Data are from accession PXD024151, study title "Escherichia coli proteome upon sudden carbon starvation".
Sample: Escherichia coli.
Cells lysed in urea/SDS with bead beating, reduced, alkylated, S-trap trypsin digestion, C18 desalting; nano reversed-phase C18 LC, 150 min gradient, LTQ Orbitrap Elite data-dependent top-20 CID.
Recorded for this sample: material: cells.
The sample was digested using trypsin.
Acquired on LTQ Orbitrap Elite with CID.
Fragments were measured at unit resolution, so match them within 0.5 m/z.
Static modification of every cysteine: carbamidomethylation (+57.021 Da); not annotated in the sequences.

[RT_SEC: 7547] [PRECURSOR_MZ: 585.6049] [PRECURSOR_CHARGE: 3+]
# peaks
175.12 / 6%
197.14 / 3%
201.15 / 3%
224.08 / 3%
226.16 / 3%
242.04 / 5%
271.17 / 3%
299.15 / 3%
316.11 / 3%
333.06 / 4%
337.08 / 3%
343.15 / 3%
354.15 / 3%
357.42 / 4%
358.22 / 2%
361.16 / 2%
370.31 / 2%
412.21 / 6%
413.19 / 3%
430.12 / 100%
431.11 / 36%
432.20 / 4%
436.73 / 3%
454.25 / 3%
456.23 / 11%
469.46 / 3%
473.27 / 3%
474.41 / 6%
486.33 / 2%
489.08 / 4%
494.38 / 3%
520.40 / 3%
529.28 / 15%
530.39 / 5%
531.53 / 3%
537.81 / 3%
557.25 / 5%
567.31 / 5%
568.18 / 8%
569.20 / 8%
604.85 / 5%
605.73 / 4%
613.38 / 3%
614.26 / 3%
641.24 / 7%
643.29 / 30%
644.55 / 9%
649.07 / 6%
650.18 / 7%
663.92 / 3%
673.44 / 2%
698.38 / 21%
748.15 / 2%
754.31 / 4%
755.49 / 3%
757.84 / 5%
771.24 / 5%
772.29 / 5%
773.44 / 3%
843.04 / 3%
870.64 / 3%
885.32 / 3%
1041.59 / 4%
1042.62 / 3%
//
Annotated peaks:
y1 175.12
y3 333.06
y5 529.28
y6 643.29
y8 885.32
y10 1041.59
b3 242.04
b4 299.15
b8 771.24
y3-NH3 316.11
y7-H2O 754.31
b3-H2O 224.08
b5 or y4 430.12
y5 M+1 530.39
y7-H2O M+1 755.49
ID: AGLGMMDGVLENVPSAR plus a calcium ion in place of two protons (+37.947 Da), site not determined
Conf.: 90%
Measured neutral mass: 1753.793 Da